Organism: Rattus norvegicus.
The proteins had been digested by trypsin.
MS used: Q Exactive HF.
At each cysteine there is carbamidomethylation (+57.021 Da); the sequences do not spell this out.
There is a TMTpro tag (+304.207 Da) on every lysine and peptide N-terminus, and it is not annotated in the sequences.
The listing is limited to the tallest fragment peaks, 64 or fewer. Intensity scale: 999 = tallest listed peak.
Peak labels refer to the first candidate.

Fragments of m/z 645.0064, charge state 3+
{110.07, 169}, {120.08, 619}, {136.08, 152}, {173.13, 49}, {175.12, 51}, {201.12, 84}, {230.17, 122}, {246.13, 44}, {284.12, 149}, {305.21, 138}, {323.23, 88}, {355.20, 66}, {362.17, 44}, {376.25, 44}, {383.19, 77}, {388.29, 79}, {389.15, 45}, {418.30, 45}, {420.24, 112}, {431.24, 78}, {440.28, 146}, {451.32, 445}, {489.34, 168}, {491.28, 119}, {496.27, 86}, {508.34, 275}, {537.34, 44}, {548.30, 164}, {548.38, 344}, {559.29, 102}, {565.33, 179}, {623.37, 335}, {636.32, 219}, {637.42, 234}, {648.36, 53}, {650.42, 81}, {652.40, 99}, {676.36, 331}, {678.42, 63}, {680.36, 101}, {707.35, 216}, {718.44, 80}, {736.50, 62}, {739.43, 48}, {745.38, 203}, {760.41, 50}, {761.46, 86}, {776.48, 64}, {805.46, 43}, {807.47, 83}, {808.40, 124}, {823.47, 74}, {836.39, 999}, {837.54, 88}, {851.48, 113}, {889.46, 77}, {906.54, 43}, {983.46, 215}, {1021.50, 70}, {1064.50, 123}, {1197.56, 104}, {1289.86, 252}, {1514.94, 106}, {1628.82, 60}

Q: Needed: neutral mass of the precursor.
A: It is 1931.997 Da, since (m/z − 1.00728) × 3 gives that value.

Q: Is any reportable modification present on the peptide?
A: No, none.

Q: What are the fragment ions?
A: 451.32 (y_1), 508.34 (y_2), 623.37 (y_3), 851.48 (y_5), 420.24 (b_1), 636.32 (b_3), 707.35 (b_4), 836.39 (b_5), 983.46 (b_6), 1197.56 (b_8), 718.44 (y_4-H2O), 808.40 (a_5), 362.17 (int(FVD)), 120.08 (imm(F)), 305.21 (cleaved tag)

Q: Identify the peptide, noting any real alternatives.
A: DTDAEFVDIDGK - confident, 99%

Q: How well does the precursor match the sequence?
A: Calc. m/z 645.0064, error 0.0 ppm.